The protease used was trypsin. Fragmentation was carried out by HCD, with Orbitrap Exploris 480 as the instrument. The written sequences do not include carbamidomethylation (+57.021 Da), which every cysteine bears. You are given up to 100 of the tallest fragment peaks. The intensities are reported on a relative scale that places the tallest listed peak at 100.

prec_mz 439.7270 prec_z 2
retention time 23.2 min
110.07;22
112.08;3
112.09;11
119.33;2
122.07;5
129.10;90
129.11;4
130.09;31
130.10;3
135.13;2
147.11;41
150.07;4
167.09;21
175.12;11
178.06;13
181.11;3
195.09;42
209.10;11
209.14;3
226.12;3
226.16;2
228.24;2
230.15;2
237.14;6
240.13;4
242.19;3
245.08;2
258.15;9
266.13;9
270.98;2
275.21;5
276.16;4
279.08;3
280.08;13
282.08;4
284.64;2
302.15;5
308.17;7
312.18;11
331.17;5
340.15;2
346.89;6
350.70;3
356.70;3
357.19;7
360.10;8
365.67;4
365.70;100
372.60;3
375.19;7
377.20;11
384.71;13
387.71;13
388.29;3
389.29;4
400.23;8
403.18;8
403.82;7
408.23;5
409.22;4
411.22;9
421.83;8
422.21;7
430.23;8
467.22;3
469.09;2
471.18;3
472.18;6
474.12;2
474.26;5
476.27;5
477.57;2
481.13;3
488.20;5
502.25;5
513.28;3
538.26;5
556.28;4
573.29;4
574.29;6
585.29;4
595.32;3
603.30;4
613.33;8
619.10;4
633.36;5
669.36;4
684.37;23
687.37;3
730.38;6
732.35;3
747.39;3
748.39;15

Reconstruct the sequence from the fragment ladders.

For the precursor at m/z 439.7270 in charge state 2+, the neutral mass is 877.439 Da.

y ladder (C-terminus first), start = water + proton (19.018):
y1 147.11: +128.09 = K
y2 276.16: +129.05 = E
y3 377.20: +101.04 = T
y4 476.27: +99.07 = V
y5 613.33: +137.06 = H
y6 684.37: +71.04 = A
From the end of the y ladder to the whole peptide (MH+): 194.08 = a gap consistent with G + H

We read the b series from the N-terminus, starting from a proton (1.007):
b2 195.09: +194.08 = a gap consistent with G + H
b3 266.13: +71.04 = A
b4 403.18: +137.05 = H
b5 502.25: +99.07 = V
b6 603.30: +101.05 = T
b7 732.35: +129.05 = E
MH+ minus water minus the last b ion: 128.09 = K

Combined: <gap 194.08>AHVTEK. These steps give only the mass of each gap.

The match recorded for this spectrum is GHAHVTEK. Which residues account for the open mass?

Gap 194.08 -> GH (194.080)
Total: 877.441 Da calculated, 877.439 Da from the precursor.

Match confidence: 0.99
Assigned peaks:
m/z 147.11: y1
m/z 276.16: y2
m/z 377.20: y3
m/z 476.27: y4
m/z 613.33: y5
m/z 684.37: y6
m/z 411.22: y7++
m/z 195.09: b2
m/z 266.13: b3
m/z 403.18: b4
m/z 502.25: b5
m/z 603.30: b6
m/z 302.15: b6++
m/z 732.35: b7
m/z 129.10: y1-H2O
m/z 130.09: y1-NH3
m/z 258.15: y2-H2O
m/z 595.32: y5-H2O
m/z 585.29: b6-H2O
m/z 167.09: a2
m/z 375.19: a4
m/z 474.26: a5
m/z 308.17: AHV internal
m/z 409.22: AHVT internal
m/z 110.07: immonium H